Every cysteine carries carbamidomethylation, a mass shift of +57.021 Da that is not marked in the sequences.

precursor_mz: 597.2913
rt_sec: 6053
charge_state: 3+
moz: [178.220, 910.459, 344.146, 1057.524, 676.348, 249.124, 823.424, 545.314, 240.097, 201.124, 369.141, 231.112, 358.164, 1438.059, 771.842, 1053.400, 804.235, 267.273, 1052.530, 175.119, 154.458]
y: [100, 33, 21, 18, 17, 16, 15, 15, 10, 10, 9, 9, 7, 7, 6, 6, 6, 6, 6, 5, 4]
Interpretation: EFLDDLFSFMQK[+114.0429]R
Probability correct: 0.99
Error: +0.9 ppm
Share of listed intensity explained: 43%
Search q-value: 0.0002
Stretches of unproven order: E1-L6, Q11-K12
Peak identities: 175.119 [y(1)]; 545.314 [y(3)]; 676.348 [y(4)]; 823.424 [y(5)]; 910.459 [y(6)]; 1057.524 [y(7)]; 249.124 [a(2)]; 344.146 [internal LDD]

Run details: The analysed material came from Homo sapiens. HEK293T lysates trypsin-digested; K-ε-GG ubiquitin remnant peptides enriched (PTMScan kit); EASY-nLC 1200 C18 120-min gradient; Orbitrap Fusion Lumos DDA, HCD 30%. Recorded for this sample: strain: HEK293T; material: cells; genotype: mysterin RING finger mutant (H4014N) overexpression; extract: K-ε-GG ubiquitin remnant peptide enrichment. Proteolytic enzyme: trypsin. Fragmentation: HCD; instrument: Orbitrap Fusion Lumos.